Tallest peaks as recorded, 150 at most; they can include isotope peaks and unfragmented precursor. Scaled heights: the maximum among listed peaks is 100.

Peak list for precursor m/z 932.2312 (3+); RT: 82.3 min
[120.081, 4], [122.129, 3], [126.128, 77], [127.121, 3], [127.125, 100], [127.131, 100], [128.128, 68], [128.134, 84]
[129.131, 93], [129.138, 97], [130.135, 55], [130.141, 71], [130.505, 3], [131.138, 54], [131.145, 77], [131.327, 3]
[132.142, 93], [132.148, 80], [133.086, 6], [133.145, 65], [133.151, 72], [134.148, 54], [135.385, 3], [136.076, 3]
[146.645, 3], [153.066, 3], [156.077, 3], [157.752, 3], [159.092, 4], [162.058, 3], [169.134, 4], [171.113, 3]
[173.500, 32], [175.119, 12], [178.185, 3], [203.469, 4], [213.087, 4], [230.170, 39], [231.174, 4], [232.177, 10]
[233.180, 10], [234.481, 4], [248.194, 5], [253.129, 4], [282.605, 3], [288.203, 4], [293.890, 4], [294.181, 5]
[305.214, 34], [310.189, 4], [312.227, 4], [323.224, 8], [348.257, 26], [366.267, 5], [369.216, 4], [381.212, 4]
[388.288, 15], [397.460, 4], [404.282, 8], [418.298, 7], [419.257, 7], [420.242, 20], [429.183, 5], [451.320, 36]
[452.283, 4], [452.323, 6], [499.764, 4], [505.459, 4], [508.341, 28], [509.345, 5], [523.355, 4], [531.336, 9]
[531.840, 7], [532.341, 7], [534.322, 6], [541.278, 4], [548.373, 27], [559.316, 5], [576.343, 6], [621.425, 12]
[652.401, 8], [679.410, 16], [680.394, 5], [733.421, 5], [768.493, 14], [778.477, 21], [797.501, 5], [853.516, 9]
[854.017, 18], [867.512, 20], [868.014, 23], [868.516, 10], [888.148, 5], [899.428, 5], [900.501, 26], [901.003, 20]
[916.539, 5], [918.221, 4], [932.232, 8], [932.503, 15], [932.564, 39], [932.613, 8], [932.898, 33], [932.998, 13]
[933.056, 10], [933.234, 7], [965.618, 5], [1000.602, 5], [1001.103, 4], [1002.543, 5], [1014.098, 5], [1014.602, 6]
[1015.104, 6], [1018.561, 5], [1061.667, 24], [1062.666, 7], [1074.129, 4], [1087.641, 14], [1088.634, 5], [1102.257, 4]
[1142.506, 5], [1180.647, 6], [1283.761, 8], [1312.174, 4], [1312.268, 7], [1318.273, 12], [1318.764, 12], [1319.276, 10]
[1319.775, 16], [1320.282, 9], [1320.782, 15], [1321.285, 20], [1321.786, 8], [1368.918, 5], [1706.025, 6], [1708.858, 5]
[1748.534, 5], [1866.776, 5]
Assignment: [TMTpro]-DRPFPTPVSK[TMTpro]PPVFLGK[TMTpro]
P(correct): 0.99
Modifications: a TMTpro tag on the N-terminus, a TMTpro tag on K10 and a TMTpro tag on K17
Chemical formula: C114[13C]21H215N25[15N]6O31
Calculated mass: 2793.6727 Da
Precursor mass error: -0.3 ppm
Share of listed intensity explained: 66%
Backbone bonds with an ion: 8 of 16
From protein: Dihydrolipoamide acetyltransferase component of pyruvate dehydrogenase complex (Dbt, F7EMY8)
Position in protein: 234-250
Protein's organism: Rattus norvegicus
Neutral mass: 2793.672 Da
Order taken from the database: P3-T6, P7-K10, P11-V13
What each peak is:
- 120.08: F immonium
- 126.13: reporter ion
- 127.12: reporter ion
- 127.13: reporter ion
- 127.13: reporter ion
- 128.13: reporter ion
- 128.13: reporter ion
- 129.13: reporter ion
- 129.14: reporter ion
- 130.14: reporter ion
- 130.14: reporter ion
- 131.14: reporter ion
- 131.15: reporter ion
- 132.14: reporter ion
- 132.15: reporter ion
- 133.15: reporter ion
- 133.15: reporter ion
- 134.15: reporter ion
- 294.18: int(PPV)
- 305.21: tag ion
- 420.24: b1
- 451.32: y1
- 452.32: y1 M+1
- 508.34: y2
- 509.35: y2 M+1
- 531.34: y7++
- 531.84: y7++ M+1
- 532.34: y7++ M+2
- 559.32: b2-NH3
- 576.34: b2
- 621.43: y3
- 768.49: y4
- 867.51: b10++
- 868.01: b10++ M+1
- 868.52: b10++ M+2
- 932.23: parent+++
- 1014.10: b13++
- 1014.60: b13++ M+1
- 1015.10: b13++ M+2
- 1018.56: b6
- 1061.67: y7
- 1062.67: y7 M+1
- 1087.64: b14++

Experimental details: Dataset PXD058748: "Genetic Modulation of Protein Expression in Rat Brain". Source species: Rattus norvegicus. The digestion used trypsin. Acquisition: HCD on Orbitrap Fusion.